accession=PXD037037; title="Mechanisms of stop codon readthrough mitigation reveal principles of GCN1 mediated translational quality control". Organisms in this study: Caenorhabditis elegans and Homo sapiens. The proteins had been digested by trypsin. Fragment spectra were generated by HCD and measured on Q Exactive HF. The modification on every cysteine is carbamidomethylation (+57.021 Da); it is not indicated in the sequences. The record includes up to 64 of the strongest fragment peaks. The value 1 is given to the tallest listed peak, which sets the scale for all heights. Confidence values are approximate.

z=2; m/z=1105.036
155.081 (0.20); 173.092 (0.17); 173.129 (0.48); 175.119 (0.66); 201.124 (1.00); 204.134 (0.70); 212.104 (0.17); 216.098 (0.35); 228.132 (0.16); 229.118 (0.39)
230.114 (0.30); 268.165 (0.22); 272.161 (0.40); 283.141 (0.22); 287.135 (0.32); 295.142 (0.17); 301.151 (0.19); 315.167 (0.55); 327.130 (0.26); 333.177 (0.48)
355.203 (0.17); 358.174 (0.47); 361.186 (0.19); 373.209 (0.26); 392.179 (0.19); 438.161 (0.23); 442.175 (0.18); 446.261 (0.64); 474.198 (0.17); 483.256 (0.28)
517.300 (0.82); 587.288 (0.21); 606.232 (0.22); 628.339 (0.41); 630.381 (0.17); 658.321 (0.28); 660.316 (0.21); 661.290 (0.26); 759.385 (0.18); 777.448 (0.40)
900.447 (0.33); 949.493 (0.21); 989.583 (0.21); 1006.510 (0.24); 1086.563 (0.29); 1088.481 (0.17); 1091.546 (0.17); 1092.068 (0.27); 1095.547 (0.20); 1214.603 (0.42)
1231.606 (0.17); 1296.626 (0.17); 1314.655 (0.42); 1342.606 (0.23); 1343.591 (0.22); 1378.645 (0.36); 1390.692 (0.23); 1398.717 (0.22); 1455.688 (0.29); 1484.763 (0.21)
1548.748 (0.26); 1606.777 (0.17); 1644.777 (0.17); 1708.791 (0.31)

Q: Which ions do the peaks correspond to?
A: 155.081 -> int. PG, 173.092 -> int. AT, 173.129 -> a(2), 201.124 -> b(2), 204.134 -> y(2), 212.104 -> int. PGG, 230.114 -> int. TQ, 272.161 -> b(3), 283.141 -> int. QPG, 301.151 -> int. ATQ, 315.167 -> y(3)-H2O, 327.130 -> int. PGGD, 333.177 -> y(3), 355.203 -> b(4)-H2O, 373.209 -> b(4), 446.261 -> y(4), 474.198 -> int. PGGDF, 483.256 -> b(5)-H2O, 517.300 -> y(5), 630.381 -> y(6), 661.290 -> b(6), 777.448 -> y(7), 949.493 -> y(9), 1006.510 -> y(10), 1086.563 -> y(11)-NH3, 1088.481 -> b(10)-H2O, 1214.603 -> y(12)-NH3, 1378.645 -> y(13), 1484.763 -> y(15)-CH4SO, 1548.748 -> y(15), 1708.791 -> y(16)

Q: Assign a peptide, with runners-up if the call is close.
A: SIATQCGIM[Oxidation]QPGGDFLALEGK, 0.99